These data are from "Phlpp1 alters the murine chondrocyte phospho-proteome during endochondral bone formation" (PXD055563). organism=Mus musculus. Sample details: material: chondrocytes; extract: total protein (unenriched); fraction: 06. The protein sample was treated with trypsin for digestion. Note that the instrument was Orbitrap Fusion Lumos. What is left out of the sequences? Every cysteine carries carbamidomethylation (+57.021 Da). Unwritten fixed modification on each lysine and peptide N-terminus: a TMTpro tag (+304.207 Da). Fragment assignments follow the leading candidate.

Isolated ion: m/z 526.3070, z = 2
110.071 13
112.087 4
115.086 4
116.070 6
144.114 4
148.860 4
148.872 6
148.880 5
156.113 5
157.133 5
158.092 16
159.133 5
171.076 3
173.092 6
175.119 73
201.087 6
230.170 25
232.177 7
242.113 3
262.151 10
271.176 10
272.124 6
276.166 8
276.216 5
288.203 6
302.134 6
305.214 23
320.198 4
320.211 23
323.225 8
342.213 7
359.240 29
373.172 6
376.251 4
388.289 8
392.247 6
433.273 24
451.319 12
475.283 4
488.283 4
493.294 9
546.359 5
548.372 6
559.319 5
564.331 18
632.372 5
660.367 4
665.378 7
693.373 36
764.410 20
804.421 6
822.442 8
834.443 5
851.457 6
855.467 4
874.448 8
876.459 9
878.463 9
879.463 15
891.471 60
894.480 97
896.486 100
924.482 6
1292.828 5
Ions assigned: 175.12 y1 +R; 288.20 y2 +L; 359.24 y3 +A; 488.28 y4 +E; 559.32 y5 +A; 660.37 y6 +T; 392.25 b1 +S; 493.29 b2 +T; 564.33 b3 +A; 693.37 b4 +E; 764.41 b5 +A; 158.09 y1-NH3; 271.18 y2-NH3; 342.21 y3-NH3; 475.28 b2-H2O; 665.38 a4; 272.12 AEA internal; 302.13 TAE internal; 373.17 TAEA internal; 112.09 imm R-NH3; 305.21 tag ion
Putative peptide: STAEALR (0.99)
Precursor error: +0.0 ppm
Share of listed intensity explained: 35%
Bond coverage: 6 of 6
Organism: Mus musculus
Observed mass: 1050.599 Da